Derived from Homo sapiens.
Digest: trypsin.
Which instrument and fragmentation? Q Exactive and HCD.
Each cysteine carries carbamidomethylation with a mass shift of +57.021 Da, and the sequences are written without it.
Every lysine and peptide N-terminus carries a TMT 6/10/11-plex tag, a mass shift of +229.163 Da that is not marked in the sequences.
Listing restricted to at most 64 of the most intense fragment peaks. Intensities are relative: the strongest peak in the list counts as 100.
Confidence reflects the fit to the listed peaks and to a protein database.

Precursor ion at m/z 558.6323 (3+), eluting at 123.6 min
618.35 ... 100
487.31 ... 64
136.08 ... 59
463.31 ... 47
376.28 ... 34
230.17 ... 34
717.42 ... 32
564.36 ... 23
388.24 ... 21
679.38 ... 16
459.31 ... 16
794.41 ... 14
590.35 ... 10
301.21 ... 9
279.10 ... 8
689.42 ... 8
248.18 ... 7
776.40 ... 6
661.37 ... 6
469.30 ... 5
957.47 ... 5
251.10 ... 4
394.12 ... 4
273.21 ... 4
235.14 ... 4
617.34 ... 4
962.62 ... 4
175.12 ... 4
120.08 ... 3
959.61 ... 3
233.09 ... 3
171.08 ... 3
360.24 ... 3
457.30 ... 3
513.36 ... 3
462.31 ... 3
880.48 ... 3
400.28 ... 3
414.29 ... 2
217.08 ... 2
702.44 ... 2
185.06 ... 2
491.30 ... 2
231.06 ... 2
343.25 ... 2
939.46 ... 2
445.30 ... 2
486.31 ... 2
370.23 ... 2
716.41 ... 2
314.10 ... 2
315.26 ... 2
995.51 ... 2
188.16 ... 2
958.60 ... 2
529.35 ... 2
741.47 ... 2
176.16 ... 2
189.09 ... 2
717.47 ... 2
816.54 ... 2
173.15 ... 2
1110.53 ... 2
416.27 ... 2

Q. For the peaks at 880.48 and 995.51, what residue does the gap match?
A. A difference of 115.03 is observed; it matches aspartate (D), residue mass 115.03.

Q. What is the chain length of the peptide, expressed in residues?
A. Number of residues: 11.

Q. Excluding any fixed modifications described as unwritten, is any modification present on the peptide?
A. No, nothing to report.

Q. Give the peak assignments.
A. 618.35 [b4] | 487.31 [b3] | 136.08 [Y immonium] | 463.31 [y2] | 376.28 [y1] | 230.17 [whole tag] | 717.42 [b5] | 564.36 [y3] | 388.24 [b2] | 679.38 [y4] | 459.31 [a3] | 794.41 [y5] | 590.35 [a4] | 301.21 [b1] | 279.10 [int(YD)] | 689.42 [a5] | 776.40 [y5-H2O] | 661.37 [y4-H2O] | 469.30 [b3-H2O] | 957.47 [y6] | 251.10 [int(YD-CO)] | 394.12 [int(YDD)] | 273.21 [a1] | 171.08 [int(TS-H2O)] | 360.24 [a2] | 880.48 [b6] | 217.08 [int(DT)] | 231.06 [int(DD)] | 939.46 [y6-H2O] | 445.30 [y2-H2O] | 370.23 [b2-H2O] | 995.51 [b7] | 189.09 [int(TS)] | 1110.53 [b8]

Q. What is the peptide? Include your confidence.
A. ASVMVYDDTSK
Confidence: almost certain

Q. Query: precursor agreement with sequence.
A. Theoretical m/z 558.6322; mass error +0.2 ppm.